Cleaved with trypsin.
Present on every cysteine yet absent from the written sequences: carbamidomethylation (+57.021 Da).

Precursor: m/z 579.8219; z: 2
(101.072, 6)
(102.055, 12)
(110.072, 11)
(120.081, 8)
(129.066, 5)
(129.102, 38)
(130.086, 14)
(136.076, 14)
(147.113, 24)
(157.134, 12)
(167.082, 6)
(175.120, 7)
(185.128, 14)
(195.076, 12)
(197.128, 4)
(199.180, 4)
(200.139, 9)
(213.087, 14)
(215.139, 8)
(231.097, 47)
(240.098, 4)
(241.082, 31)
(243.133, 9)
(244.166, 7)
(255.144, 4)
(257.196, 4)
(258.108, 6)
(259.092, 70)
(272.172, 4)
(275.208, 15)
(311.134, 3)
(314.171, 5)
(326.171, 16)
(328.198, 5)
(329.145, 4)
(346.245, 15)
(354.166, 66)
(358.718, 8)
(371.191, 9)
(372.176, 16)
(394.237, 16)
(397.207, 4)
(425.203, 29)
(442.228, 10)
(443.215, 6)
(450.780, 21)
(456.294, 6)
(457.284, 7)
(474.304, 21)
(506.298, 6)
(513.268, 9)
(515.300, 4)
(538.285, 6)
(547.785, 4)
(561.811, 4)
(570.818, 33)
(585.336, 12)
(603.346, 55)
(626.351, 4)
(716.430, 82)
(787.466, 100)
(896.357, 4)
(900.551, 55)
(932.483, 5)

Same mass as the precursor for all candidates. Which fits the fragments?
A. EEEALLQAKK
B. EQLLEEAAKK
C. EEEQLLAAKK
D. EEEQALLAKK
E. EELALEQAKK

EELALEQAKK, option E.

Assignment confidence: 99%
Explained peaks:
y1 147.113
y2 275.208
y3 346.245
y4 474.304
y5 603.346
y6 716.430
y6++ 358.718
y7 787.466
y7++ 394.237
y8 900.551
y8++ 450.780
y9++ 515.300
b2 259.092
b3 372.176
b4 443.215
y1-H2O 129.102
y1-NH3 130.086
y2-H2O 257.196
y4-H2O 456.294
y5-H2O 585.336
y9-H2O++ 506.298
b2-H2O 241.082
b3-H2O 354.166
b4-H2O 425.203
b5-H2O 538.285
a1 102.055
a2 231.097
prec-H2O++ 570.818
internal LA-CO 157.134
internal LA 185.128
internal AK 200.139
internal EL-CO 215.139
internal EQ-H2O 240.098
internal EL 243.133
internal EQ 258.108
internal EQA-H2O 311.134
internal ELA 314.171
internal QAK 328.198
internal EQA 329.145
internal LEQ 371.191
internal ALEQ 442.228
imm. Q 101.072